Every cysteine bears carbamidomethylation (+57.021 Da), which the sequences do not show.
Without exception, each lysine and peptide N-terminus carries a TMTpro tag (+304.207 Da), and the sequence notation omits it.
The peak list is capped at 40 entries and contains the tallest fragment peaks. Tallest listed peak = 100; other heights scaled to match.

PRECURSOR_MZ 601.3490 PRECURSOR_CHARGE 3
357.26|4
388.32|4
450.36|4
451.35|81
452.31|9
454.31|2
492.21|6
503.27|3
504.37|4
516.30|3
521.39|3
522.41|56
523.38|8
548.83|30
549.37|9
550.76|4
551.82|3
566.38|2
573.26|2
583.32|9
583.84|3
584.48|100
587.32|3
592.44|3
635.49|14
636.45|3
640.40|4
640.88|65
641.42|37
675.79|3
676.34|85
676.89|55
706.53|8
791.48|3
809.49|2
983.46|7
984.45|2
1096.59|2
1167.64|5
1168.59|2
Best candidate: TWDEFIALAK [confident]
Formula: C73[13C]14H134N14[15N]4O22
Monoisotopic mass: 1801.0271 Da
Error: -1.1 ppm
Share of listed intensity explained: 75%
Protein: Putative ABC transporter solute-binding protein (KY5_0887c, A0A291Q342)
Neutral mass: 1801.025 Da
Order not fixed by the main ion series: T1-W2, D3-F5
Explained peaks:
451.35	y1
522.41	y2
635.49	y3
706.53	y4
592.44	b2
983.46	b5
492.21	b5++
1096.59	b6
1167.64	b7
584.48	b7++
640.88	b8++
676.34	b9++
504.37	y2-H2O
548.83	b6++ or y7++
452.31	y1 iso1
523.38	y2 iso1
636.45	y3 iso1
984.45	b5 iso1
1168.59	b7 iso1

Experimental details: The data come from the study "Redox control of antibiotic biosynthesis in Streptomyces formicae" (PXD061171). Sampled organism(s): Streptomyces formicae. Conditions of this sample: material: whole-cell biomass; medium: SFM agar; time: 5 days growth. The peptides result from digestion with trypsin. Mass spectrometer: Orbitrap Eclipse. Fragmentation method: CID. MS2 resolution: low (0.5 m/z tolerance).